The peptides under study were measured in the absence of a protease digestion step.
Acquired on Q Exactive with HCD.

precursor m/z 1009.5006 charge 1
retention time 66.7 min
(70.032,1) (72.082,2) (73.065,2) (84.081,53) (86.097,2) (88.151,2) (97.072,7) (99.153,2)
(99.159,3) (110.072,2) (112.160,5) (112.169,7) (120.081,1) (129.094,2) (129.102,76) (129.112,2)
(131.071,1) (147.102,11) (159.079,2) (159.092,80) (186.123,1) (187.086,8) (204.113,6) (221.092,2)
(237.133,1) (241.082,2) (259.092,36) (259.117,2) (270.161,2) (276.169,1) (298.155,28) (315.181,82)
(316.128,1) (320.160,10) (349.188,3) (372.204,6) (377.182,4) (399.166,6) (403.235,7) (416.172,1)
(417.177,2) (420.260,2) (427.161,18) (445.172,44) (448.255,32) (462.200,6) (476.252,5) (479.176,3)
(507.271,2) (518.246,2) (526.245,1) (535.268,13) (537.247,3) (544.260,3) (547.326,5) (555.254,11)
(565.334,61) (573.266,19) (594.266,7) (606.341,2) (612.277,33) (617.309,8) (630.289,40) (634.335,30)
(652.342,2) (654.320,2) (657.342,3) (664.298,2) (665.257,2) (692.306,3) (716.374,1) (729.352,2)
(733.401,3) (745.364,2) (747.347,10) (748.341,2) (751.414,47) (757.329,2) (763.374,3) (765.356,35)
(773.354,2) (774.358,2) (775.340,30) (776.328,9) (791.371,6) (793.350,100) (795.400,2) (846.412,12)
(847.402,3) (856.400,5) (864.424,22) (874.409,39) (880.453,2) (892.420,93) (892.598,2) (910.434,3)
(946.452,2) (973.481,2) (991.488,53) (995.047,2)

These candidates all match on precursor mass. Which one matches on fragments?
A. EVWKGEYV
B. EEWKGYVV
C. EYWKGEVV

B, that is, EEWKGYVV.

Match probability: 99%
Labelled peaks: 72.082 = V immonium | 84.081 = K-17 immonium | 159.092 = W immonium | 186.123 = internal KG | 221.092 = internal GY | 259.092 = b2 | 315.181 = internal WK | 316.128 = internal EW | 320.160 = internal GYV | 349.188 = internal KGY | 372.204 = internal WKG | 417.177 = a3 | 445.172 = b3 | 448.255 = internal KGYV | 535.268 = internal WKGY | 555.254 = b4-18 | 565.334 = y5 | 573.266 = b4 | 612.277 = b5-18 | 630.289 = b5 | 751.414 = y6 | 765.356 = a6 | 775.340 = b6-18 | 776.328 = b6-17 | 793.350 = b6 | 864.424 = a7 | 874.409 = b7-18 | 880.453 = y7 | 892.420 = b7 | 991.488 = precursor-18